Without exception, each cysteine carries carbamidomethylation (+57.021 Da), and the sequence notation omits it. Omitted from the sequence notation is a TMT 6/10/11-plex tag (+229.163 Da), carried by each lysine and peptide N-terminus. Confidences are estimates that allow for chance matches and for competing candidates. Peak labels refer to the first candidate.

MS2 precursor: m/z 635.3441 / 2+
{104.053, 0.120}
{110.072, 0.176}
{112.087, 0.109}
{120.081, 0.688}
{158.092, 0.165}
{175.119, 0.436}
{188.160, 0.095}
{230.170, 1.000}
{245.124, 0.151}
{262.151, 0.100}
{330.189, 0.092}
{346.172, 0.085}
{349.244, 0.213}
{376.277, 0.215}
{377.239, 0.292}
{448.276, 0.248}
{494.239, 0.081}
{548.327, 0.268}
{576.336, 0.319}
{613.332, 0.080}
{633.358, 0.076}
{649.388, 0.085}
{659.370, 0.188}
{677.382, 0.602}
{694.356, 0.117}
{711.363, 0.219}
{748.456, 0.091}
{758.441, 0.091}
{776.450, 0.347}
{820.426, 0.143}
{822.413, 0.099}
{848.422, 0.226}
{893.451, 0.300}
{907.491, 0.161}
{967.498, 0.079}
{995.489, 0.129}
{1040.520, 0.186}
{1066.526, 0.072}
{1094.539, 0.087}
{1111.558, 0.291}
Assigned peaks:
y1	175.119
y2	262.151
y4	494.239
y6	694.356
y7	822.413
y8	893.451
b1	377.239
b2	448.276
b3	576.336
b4	677.382
b5	776.450
b6	907.491
y1-NH3	158.092
y2-NH3	245.124
y3-NH3	346.172
b4-H2O	659.370
b5-H2O	758.441
a1	349.244
a4	649.388
a5	748.456
immonium M	104.053
immonium R-NH3	112.087
immonium F	120.081
whole tag	230.170
Possible identities:
- FAQTVMTSR [99%]
PTMs: only the fixed ones
Calculated monoisotopic mass: 1268.6750 Da
Matched intensity: 71%
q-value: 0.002
Protein match: Interleukin-1 receptor-associated kinase 4 (IRAK4, Q9NWZ3)
Protein positions: 339-347
Species: Homo sapiens
Observed mass: 1268.674 Da
Stretches of unproven order: none

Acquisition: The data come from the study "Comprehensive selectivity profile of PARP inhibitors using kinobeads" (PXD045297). The sample was obtained from Homo sapiens. Sample details: material: lysate mix of HEK293, K-562, HepG2 cells and placenta; method: kinobeads pull-down, TMT labelled. Cleavage enzyme: trypsin.